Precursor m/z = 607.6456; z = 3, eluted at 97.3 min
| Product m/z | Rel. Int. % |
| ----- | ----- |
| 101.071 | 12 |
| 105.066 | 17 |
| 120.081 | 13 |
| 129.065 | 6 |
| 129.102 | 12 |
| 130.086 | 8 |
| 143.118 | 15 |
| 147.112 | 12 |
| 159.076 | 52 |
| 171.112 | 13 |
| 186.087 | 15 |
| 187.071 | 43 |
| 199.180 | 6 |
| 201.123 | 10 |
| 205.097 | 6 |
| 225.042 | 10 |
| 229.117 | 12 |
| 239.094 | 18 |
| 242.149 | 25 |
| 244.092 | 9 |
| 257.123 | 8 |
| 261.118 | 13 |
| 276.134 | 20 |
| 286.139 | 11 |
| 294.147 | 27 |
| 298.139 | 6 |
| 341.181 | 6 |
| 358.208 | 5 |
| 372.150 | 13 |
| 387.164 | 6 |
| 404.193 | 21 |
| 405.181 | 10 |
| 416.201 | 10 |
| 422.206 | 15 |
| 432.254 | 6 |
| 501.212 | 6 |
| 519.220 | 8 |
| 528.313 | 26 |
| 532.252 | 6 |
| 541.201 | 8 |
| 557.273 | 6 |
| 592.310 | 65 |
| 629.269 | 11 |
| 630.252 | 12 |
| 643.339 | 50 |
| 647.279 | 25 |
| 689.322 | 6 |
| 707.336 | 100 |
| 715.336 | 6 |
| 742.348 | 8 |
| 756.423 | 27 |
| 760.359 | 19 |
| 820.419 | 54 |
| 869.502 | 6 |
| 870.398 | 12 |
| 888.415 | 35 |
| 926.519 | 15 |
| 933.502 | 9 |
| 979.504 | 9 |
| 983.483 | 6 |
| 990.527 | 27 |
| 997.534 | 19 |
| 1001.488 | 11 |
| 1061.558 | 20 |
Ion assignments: y1 +K (147.112), y2 +M(ox) (294.147), y3 +Q (422.206), y5 +GL (592.310), y6 +D (707.336), y7 +L (820.419), y8 +L (933.502), y9 +G (990.527), y10 +A (1061.558), b2 +DA (187.071), b3 +G (244.092), b4 +Q (372.150), b5 +F (519.220), b7 +GA (647.279), b8 +I (760.359), b10 +AG (888.415), y1-H2O (129.102), y1-NH3 (130.086), y2-H2O (276.134), y3-CH4SO (358.208), y3-H2O (404.193), y3-NH3 (405.181), y5-CH4SO (528.313), y6-H2O (689.322), y7-CH4SO (756.423), y8-CH4SO (869.502), y13-NH3++ (643.339), b5-H2O (501.212), b7-H2O (629.269), b7-NH3 (630.252), b8-H2O (742.348), b11-H2O (983.483), a2 (159.076), internal AG (129.065), internal GL-CO (143.118), internal GL (171.112), internal GQ (186.087), internal LD-CO (201.123), internal FG (205.097), internal LD (229.117), internal LQ (242.149), internal AGQ (257.123), internal LDG (286.139), Q immonium (101.071), F immonium (120.081)
Candidate peptides:
- DAGQFGAIAGLLDGLQM(ox)K, secure
PTMs: oxidation on M17; Molecular formula: C79H129N21O26S

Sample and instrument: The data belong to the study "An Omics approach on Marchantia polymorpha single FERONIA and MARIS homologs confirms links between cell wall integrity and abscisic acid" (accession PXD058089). Source organism: Marchantia polymorpha. Conditions of this sample: run type: fraction series; material: thallus with rhizoids; pooled conditions: Tak-1, Tak-2, Mpfer-1, Mpmri-1; extract: strong cation exchange fractionation; fraction: SCX fraction 7. The sample was digested using trypsin. Instrument and fragmentation method: Q Exactive Plus, HCD.